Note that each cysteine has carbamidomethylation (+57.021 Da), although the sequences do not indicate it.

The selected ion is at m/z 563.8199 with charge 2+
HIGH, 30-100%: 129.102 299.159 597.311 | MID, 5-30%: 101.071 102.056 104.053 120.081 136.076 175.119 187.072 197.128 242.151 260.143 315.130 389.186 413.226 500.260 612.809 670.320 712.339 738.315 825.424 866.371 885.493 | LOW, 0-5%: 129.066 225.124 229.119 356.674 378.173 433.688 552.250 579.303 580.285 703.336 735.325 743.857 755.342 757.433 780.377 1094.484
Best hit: LQQLQNQVR
Probability correct: 90%
PTMs: none | Theoretical neutral mass: 1125.6255 Da | Intensity explained: 12% | From protein: Palladin (Palld, Q9ET54) | Location: 667-675 | Observed mass: 1125.625 Da | Order not fixed by the main ion series: L1-Q2, L4-V8
Marked peaks:
- Imm-Q, 101.071
- y1, 175.119
- b2-17, 225.124
- b2, 242.151
- y6, 757.433
- y7, 885.493

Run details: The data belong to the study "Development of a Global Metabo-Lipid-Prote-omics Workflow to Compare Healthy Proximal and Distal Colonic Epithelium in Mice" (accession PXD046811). Organism: Mus musculus. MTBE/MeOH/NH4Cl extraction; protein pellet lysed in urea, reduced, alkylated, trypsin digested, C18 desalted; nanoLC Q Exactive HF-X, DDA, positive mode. Sample details: genotype: wild type; health: healthy. The protease used was trypsin. Instrument: Q Exactive HF-X (fragmentation by HCD).